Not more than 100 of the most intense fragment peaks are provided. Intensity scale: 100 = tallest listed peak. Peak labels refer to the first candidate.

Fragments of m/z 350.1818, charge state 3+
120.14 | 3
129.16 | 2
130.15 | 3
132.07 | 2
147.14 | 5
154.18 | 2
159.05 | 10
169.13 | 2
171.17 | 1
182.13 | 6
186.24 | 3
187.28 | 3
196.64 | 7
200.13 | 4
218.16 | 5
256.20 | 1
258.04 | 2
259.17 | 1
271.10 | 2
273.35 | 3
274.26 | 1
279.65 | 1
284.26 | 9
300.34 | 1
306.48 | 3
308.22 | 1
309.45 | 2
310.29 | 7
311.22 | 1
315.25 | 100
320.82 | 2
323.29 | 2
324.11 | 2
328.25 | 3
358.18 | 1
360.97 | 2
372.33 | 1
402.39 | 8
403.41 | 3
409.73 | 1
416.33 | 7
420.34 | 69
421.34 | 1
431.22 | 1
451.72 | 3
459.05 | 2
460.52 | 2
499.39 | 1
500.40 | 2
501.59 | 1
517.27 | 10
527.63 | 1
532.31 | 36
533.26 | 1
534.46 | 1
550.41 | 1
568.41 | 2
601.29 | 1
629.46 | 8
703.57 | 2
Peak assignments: 147.14 (y1); 218.16 (y2); 532.31 (y4); 629.46 (y5); 315.25 (y5²⁺); 186.24 (b2); 273.35 (b3); 420.34 (b4); 517.27 (b5); 416.33 (b7²⁺); 130.15 (y1-NH3); 200.13 (y2-H2O); 328.25 (y3-H2O); 402.39 (b4-H2O); 120.14 (F immonium); 159.05 (W immonium); 421.34 (b4 iso1); 533.26 (y4 iso1)
Sequences that fit:
1) KGSFPWQAK 99%
Mods: none | Chemical formula: C50H73N13O12 | Precursor mass error: -25.3 ppm | Matched intensity: 75% | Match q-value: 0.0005 | Order not shown by the fragments: K1-G2, W6-Q7

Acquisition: The analysed material came from Homo sapiens. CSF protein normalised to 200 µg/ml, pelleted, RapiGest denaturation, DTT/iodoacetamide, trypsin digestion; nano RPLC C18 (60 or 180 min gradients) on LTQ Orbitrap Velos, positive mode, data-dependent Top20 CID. Recorded for this sample: material: cerebrospinal fluid; clinical group: pneumococcal meningitis; time: hospital admission, before antibiotics. Proteolytic enzyme: trypsin. Fragmentation by CID. Fragments were measured at unit resolution, so match them within 0.5 m/z.